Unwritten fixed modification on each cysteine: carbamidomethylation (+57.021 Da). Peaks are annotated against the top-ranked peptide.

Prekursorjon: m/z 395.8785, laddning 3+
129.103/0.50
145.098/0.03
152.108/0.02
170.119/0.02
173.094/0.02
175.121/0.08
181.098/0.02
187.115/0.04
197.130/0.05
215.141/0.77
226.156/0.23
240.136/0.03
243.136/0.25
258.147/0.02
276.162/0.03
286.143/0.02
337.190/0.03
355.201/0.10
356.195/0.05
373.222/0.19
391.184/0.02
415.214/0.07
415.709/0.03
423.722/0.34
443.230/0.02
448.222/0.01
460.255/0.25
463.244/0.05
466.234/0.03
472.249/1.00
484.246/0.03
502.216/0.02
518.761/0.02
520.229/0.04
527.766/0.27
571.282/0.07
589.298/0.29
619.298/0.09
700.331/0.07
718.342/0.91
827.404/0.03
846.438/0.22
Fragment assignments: y1 (175.121); y3 (373.222); y3^2+ (187.115); y4 (460.255); y5 (589.298); y6 (718.342); y7 (846.438); y7^2+ (423.722); y8^2+ (472.249); b2 (243.136); y3-NH3 (356.195); y4-NH3 (443.230); y5-H2O (571.282); y6-H2O (700.331); y7-NH3^2+ (415.214); y8-H2O^2+ (463.244); y9-H2O^2+ (527.766); a2 (215.141); internal-PK (226.156); internal-KE-H2O (240.136); internal-KE (258.147); internal-SPT (286.143); internal-EPK-H2O (337.190); internal-EPK (355.201); internal-EPKE (484.246)
Putative peptide: LEPKEESPTR
Certainty: 99%
PTMs: none; Molecular formula: C50H84N14O19; Monoisotopic mass: 1184.6037 Da; Error: +8.4 ppm; From protein: NAD-dependent protein deacylase sirtuin-6 (SIRT6, Q8N6T7); Position in protein: 297-306; Protein's organism: Homo sapiens; Neutral mass: 1184.614 Da

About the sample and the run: The sample is from Homo sapiens. Protein digestion was performed with trypsin. Dissociation method: HCD.